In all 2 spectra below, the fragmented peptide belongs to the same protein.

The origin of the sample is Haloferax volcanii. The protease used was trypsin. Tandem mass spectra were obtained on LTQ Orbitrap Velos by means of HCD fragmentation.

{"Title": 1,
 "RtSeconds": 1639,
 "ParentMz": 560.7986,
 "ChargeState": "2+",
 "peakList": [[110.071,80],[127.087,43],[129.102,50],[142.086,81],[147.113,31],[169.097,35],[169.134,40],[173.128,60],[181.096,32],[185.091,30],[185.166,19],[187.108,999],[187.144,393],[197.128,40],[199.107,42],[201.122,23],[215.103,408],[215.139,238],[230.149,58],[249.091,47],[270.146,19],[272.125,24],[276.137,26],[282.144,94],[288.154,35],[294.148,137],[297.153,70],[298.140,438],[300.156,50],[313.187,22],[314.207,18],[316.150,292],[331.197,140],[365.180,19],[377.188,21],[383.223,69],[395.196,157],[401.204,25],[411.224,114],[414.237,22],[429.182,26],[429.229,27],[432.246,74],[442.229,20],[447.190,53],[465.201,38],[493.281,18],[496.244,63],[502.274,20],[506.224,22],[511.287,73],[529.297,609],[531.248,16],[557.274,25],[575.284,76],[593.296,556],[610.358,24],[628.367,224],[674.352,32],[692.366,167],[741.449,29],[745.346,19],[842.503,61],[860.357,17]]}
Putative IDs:
#1 DVTIVPTTM[Oxidation]K 0.99
Peaks accounted for: {"y1-H2O": 129.10, "y1": 147.11, "VP-CO internal": 169.13, "VT-CO internal": 173.13, "PT-H2O internal": 181.10, "a2": 187.11, "TI-CO internal": 187.14, "VP internal": 197.13, "PT internal": 199.11, "VT internal": 201.12, "b2": 215.10, "TI internal": 215.14, "y2-CH4SO": 230.15, "TM[Oxidation] internal": 249.09, "y2-H2O": 276.14, "PTT-H2O internal": 282.14, "a3": 288.15, "y2": 294.15, "y5++": 297.15, "b3-H2O": 298.14, "PTT internal": 300.16, "VTI internal": 314.21, "b3": 316.15, "y3-CH4SO": 331.20, "y3-H2O": 377.19, "y3": 395.20, "b4-H2O": 411.22, "y4-CH4SO": 432.25, "PTTM[Oxidation] internal": 447.19, "y4": 496.24, "y5-CH4SO": 529.30, "y5-H2O": 575.28, "y5": 593.30, "y6-CH4SO": 628.37, "y6-H2O": 674.35, "y6": 692.37, "y7-CH4SO": 741.45, "y8-CH4SO": 842.50}

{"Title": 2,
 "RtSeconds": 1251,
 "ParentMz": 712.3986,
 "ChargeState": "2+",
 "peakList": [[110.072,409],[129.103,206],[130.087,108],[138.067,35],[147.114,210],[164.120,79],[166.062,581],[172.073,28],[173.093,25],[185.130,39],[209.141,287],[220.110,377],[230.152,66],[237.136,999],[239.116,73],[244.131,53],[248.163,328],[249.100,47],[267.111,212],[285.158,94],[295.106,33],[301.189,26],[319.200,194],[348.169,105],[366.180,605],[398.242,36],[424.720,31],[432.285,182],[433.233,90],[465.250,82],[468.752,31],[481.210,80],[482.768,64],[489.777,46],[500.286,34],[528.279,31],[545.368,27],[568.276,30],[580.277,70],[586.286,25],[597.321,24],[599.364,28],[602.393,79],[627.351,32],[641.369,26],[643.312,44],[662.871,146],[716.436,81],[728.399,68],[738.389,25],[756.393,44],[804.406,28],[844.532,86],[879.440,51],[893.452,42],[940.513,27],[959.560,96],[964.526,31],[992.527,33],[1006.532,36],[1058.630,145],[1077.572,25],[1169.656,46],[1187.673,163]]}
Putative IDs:
#1 VHEVDKNGILATK 0.99
Peaks accounted for: {"imm. H": 110.07, "y1-H2O": 129.10, "y1-NH3": 130.09, "y1": 147.11, "NG internal": 172.07, "AT internal": 173.09, "LA internal": 185.13, "a2": 209.14, "y2-H2O": 230.15, "b2": 237.14, "HE-CO internal": 239.12, "DK internal": 244.13, "y2": 248.16, "HE-H2O internal": 249.10, "HE internal": 267.11, "NGI internal": 285.16, "y3-H2O": 301.19, "y3": 319.20, "b3-H2O": 348.17, "b3": 366.18, "NGIL internal": 398.24, "y4": 432.29, "b4": 465.25, "HEVD internal": 481.21, "y5": 545.37, "b5": 580.28, "y6": 602.39, "y12++": 662.87, "y7": 716.44, "b7-H2O": 804.41, "y8": 844.53, "b8": 879.44, "y9": 959.56, "a9": 964.53, "b9": 992.53, "y10": 1058.63, "y11-H2O": 1169.66, "y11": 1187.67}

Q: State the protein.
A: Putative nickel insertion protein (larC, A0A8T5C467).

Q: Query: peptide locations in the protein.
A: VHEVDKNGILATK (44-56), DVTIVPTTMK (371-380).

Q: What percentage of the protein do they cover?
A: They cover 5% of the protein, 23 of its 493 residues.